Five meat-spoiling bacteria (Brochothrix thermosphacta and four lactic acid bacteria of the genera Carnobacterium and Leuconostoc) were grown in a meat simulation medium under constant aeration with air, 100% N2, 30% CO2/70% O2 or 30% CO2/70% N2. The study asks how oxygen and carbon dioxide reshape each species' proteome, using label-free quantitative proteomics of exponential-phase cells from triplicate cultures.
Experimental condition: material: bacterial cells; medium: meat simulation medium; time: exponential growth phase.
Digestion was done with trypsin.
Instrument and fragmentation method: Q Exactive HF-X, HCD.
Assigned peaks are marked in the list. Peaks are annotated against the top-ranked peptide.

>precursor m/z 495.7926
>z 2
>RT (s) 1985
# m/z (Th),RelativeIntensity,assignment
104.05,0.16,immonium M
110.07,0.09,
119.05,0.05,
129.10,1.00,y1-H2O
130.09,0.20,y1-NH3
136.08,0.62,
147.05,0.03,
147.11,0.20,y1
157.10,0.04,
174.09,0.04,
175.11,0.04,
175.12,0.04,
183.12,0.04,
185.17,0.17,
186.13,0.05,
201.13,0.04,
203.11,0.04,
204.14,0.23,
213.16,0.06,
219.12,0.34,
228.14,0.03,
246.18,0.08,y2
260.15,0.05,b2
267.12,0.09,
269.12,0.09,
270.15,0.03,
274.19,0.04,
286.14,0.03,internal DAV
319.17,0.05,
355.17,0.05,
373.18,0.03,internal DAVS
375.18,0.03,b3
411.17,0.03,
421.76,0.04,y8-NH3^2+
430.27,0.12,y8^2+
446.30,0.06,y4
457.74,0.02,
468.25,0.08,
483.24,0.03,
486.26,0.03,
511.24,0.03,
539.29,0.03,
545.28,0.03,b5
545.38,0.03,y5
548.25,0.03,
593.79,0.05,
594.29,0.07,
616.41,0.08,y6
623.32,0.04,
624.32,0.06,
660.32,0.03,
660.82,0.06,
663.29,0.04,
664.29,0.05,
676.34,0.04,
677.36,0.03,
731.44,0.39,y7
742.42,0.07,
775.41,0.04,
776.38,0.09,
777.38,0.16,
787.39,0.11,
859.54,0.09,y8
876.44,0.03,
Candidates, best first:
1. MKDAVSIVK (99%)
Modified residues: none
Molecular formula: C43H79N11O13S
Share of listed intensity explained: 43%
Backbone bonds with an ion: 7 of 8
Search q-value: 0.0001
Measured neutral mass: 989.571 Da
Residues the ladder does not order: S6-I7